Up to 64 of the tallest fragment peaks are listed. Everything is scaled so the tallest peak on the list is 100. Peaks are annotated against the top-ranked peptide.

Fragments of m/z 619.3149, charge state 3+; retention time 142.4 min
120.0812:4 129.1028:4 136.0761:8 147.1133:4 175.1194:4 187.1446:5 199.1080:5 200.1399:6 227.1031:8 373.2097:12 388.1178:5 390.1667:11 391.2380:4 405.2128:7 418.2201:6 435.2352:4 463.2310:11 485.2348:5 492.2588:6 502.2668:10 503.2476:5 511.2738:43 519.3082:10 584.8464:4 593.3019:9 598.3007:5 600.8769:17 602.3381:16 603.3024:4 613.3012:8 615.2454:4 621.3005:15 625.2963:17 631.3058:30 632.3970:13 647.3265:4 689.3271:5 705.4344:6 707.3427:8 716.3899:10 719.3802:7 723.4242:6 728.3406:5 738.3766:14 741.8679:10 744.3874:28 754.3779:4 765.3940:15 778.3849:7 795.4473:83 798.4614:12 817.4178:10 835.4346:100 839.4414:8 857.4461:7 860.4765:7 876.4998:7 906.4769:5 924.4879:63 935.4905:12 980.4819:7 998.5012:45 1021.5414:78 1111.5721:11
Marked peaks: 147.11 y1 +K, 373.21 y3 +PE, 625.30 y5 +DH, 738.38 y6 +I, 835.43 y7 +P, 418.22 y7^2, 998.50 y8 +Y, 1111.57 y9 +L, 485.23 b4, 129.10 y1-H2O, 492.26 y4-H2O, 817.42 y7-H2O, 980.48 y8-H2O, 741.87 y12-H2O^2, 615.25 b5-NH3, 200.14 a2, 463.23 int PIDH, 689.33 int PIDHPE, 136.08 Imm-Y
Rank 1: NLQEM[Oxidation]ILYPIDHPEK
Est. probability: 99%
Mods: oxidation on M5
Molecular formula: C83H130N20O26S
Error: +2.3 ppm
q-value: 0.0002
Observed mass: 1854.923 Da

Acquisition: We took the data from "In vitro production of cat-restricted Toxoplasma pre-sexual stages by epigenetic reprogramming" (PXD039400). Species in the dataset: Homo sapiens and Toxoplasma gondii RH. The protease here was trypsin. Data were collected on Q Exactive HF.